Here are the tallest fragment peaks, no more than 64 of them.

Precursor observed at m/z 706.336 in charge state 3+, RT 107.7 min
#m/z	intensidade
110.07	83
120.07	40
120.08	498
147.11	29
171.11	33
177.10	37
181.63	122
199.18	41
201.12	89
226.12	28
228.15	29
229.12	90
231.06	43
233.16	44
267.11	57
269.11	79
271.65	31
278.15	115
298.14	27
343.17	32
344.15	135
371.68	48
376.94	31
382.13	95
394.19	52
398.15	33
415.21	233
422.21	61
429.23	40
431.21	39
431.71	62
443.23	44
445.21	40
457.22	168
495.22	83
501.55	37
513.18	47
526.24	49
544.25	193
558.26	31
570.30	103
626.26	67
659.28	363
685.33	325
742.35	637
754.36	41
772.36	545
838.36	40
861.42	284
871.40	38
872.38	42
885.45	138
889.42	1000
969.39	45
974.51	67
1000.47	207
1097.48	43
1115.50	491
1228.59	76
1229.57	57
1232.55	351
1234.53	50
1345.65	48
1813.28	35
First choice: ARNDLDGFIDDIIDEHMK
Reliability: firm
Theoretical neutral mass: 2115.9895 Da | Backbone bonds with an ion: 15 of 17 | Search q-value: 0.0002 | Neutral mass: 2115.986 Da | Order not fixed by the main ion series: A1-R2, N3-D4
Ions assigned:
147.11: y_1
278.15: y_2
415.21: y_3
544.25: y_4
659.28: y_5
772.36: y_6
885.45: y_7
443.23: y_7++
1000.47: y_8
1115.50: y_9
558.26: y_9++
1228.59: y_10
228.15: b_2
457.22: b_4
570.30: b_5
685.33: b_6
343.17: b_6++
742.35: b_7
371.68: b_7++
889.42: b_8
445.21: b_8++
1232.55: b_11
1345.65: b_12
526.24: y_4-H2O
754.36: y_6-H2O
1097.48: y_9-H2O
871.40: b_8-H2O
872.38: b_8-NH3
861.42: a_8
201.12: internal-DL-CO
229.12: internal-DL
231.06: internal-DD
267.11: internal-EH
269.11: internal-HM
344.15: internal-DLD
382.13: internal-DEH
398.15: internal-EHM
495.22: internal-IDEH
513.18: internal-DEHM
110.07: imm. H
120.08: imm. F

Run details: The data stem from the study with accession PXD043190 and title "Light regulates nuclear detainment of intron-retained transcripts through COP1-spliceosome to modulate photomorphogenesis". Origin (species): Arabidopsis thaliana. Sample details: genotype: DCS3 overexpression (HA tag); treatment: immunoprecipitation bait DCS3 (HA tag). The peptides result from digestion with trypsin. Fragmentation: HCD; instrument: Orbitrap Fusion.